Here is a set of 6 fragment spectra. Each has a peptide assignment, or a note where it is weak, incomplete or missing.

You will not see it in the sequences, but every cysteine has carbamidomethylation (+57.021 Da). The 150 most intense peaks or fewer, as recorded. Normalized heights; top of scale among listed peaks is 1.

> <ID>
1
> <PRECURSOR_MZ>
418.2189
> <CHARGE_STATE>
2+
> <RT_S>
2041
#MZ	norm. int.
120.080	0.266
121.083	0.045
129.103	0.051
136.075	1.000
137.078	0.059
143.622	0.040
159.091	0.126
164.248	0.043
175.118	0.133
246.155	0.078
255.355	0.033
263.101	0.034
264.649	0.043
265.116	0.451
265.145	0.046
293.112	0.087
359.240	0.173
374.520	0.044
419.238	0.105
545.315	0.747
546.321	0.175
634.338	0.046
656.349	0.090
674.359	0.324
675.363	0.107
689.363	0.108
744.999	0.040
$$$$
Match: unidentified
Precursor neutral mass: 834.423 Da

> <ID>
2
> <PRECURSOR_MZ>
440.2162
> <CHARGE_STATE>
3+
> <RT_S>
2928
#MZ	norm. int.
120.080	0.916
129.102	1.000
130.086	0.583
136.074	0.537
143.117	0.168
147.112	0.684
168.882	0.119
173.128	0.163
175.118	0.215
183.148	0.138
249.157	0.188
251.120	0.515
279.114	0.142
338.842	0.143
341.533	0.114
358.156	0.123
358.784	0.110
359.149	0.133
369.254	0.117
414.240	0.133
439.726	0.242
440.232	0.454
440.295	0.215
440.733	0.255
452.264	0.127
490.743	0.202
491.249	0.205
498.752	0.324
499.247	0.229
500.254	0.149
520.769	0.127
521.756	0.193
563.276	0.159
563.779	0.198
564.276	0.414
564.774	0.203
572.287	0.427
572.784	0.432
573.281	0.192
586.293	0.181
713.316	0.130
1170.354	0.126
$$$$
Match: no peptide assigned
Precursor neutral mass: 1317.627 Da

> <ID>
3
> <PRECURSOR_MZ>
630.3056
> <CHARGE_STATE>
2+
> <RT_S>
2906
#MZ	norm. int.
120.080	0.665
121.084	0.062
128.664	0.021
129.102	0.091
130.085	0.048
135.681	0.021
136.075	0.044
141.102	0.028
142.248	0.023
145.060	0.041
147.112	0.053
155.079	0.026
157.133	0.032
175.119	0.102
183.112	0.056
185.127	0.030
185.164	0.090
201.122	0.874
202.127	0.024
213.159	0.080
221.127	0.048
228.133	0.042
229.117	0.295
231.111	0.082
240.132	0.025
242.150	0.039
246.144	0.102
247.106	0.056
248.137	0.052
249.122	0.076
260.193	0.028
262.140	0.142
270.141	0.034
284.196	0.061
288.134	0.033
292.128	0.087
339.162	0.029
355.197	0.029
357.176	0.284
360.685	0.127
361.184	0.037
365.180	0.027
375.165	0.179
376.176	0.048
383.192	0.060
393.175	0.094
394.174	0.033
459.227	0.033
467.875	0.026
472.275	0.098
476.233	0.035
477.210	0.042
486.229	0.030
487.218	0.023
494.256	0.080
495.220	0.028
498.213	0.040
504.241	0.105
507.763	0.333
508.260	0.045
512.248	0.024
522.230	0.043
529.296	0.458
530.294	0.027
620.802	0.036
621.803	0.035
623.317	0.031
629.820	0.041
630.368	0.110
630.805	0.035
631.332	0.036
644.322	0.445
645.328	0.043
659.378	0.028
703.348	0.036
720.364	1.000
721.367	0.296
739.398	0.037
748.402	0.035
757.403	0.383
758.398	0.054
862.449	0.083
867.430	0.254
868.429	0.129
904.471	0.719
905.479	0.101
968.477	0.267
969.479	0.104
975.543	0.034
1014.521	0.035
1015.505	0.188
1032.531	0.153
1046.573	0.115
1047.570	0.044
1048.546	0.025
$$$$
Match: SGFTFPETAFR
P(correct): 90%
Runners-up: none close
Protein match: Hyccin (CELE_D1069.3, Q6A586); Location: 226-236; Precursor neutral mass: 1258.597 Da
Peak identities: 120.080 immonium F | 121.084 immonium F+i | 145.060 b2 | 175.119 y1 | 292.128 b3 | 360.685 y6²⁺ | 361.184 y6²⁺+i | 365.180 a4 | 375.165 b4-H2O | 393.175 b4 | 476.233 y8-NH3²⁺ | 522.230 b5-H2O | 623.317 y5 | 720.364 y6 | 721.367 y6+i | 867.430 y7 | 868.429 y7+i | 968.477 y8 | 969.479 y8+i

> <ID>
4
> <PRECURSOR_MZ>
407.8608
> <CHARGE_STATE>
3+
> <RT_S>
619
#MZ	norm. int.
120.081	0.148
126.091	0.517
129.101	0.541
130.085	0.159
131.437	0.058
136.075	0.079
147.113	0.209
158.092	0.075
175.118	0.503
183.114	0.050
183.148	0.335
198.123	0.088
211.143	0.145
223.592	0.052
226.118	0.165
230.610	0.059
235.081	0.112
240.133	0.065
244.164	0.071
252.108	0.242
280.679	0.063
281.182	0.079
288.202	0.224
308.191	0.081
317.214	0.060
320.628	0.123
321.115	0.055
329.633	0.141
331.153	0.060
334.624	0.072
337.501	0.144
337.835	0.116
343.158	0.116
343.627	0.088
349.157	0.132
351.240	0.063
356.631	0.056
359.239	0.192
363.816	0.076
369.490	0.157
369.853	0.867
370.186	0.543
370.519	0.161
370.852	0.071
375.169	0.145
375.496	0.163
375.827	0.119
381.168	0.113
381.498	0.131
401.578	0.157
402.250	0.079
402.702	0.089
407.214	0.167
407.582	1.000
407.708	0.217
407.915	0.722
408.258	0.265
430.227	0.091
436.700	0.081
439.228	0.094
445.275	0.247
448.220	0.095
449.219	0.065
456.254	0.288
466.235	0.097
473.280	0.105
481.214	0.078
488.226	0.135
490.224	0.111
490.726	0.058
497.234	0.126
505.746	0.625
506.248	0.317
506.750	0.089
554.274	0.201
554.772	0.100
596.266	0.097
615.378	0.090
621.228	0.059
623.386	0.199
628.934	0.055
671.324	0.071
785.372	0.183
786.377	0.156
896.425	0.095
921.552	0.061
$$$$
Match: unknown
Precursor neutral mass: 1220.561 Da

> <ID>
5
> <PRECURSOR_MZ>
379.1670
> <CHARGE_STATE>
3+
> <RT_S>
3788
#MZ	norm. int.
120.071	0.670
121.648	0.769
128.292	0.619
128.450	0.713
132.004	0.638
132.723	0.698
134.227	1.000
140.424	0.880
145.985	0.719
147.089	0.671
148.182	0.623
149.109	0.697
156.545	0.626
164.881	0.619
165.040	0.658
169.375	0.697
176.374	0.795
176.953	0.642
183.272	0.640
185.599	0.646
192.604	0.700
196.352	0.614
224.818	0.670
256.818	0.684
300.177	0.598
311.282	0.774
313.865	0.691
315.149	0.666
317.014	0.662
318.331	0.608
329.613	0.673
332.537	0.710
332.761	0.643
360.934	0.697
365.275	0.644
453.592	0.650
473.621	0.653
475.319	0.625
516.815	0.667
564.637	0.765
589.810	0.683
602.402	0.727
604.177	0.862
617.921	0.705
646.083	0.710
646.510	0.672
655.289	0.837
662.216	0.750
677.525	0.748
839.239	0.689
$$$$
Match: no reliable match
Precursor neutral mass: 1134.479 Da

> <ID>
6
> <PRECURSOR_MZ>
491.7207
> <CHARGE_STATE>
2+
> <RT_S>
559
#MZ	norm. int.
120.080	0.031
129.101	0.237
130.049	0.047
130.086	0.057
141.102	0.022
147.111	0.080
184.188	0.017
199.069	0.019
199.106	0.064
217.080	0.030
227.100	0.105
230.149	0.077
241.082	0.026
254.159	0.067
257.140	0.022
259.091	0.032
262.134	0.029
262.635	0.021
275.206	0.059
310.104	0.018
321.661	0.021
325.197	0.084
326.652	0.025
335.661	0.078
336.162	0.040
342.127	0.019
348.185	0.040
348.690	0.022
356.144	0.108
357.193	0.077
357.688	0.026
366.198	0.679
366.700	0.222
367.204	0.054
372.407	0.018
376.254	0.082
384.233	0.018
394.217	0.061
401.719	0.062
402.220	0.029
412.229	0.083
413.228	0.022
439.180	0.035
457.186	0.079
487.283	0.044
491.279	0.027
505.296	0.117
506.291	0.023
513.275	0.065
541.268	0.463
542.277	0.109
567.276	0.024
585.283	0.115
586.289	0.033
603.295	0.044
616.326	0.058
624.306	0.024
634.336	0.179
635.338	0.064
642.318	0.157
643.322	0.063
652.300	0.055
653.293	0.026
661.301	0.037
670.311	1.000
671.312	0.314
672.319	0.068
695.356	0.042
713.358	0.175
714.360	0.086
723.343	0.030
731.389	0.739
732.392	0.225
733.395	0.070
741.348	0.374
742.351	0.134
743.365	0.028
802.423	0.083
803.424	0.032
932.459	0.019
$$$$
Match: none found
Precursor neutral mass: 981.427 Da

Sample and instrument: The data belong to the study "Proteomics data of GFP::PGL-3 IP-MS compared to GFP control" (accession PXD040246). The specimen is from Caenorhabditis elegans. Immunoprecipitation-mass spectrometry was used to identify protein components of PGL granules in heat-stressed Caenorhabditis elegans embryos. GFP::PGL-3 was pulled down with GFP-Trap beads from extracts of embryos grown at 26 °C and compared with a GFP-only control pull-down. Sample details: material: embryos; treatment: heat stress (26 °C); extract: GFP-Trap immunoprecipitation. Cleaved with trypsin. Instrument and fragmentation method: Orbitrap Exploris 480, HCD.